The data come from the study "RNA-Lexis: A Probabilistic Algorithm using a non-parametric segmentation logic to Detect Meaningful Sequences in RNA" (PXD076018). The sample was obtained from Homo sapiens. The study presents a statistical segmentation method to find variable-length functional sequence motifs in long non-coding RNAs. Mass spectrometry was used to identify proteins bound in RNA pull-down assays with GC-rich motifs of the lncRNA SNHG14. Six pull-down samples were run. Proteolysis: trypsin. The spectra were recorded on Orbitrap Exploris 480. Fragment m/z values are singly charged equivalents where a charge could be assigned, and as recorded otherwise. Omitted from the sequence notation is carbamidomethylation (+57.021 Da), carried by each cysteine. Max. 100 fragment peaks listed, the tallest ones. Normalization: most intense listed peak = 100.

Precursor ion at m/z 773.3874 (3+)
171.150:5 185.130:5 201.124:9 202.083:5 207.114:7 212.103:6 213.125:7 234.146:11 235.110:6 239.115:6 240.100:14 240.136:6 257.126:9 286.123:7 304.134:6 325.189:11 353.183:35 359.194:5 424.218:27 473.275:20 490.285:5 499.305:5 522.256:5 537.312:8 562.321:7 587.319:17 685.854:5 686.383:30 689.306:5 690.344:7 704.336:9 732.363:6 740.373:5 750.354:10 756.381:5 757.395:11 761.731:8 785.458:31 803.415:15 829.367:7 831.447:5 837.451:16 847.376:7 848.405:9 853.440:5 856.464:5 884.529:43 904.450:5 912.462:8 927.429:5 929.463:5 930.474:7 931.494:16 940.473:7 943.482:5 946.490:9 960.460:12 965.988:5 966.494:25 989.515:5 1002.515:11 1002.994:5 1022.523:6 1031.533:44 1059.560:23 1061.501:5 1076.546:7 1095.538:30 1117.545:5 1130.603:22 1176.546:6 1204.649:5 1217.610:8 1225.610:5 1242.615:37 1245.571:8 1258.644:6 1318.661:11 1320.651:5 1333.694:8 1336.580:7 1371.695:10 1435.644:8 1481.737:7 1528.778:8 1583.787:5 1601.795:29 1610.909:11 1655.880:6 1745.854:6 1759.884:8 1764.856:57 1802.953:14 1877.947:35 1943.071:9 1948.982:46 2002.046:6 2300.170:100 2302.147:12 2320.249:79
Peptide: unassigned